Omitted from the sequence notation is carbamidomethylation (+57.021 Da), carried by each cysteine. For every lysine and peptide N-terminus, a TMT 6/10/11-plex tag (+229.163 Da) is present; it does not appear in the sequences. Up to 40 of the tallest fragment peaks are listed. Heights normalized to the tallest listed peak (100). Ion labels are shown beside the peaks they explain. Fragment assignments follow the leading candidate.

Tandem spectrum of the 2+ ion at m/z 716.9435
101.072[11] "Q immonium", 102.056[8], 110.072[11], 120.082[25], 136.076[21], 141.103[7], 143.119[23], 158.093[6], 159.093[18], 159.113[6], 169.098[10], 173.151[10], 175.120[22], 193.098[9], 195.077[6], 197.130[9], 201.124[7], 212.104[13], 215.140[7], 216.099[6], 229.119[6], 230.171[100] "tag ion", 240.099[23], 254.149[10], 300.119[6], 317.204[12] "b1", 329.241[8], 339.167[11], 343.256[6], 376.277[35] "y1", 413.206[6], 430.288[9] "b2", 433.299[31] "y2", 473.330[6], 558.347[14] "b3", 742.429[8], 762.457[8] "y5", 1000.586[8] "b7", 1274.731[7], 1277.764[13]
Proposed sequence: SIQITIDGK - 0.99
Mass error: +1.5 ppm | Share of listed intensity explained: 41% | Protein match: NAD-reducing hydrogenase HoxS subunit gamma (hoxU, P22318) | Residues whose order the peaks leave open: T5-D7

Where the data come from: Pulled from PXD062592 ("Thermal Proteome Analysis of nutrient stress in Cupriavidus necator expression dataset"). Source organism: Cupriavidus necator H16. Sample conditions: strain: H16; material: cells. The protease used was trypsin. The mass spectrometer used for acquisition was Q Exactive. Fragment peaks have been charge-reduced to 1+ wherever their charge could be determined.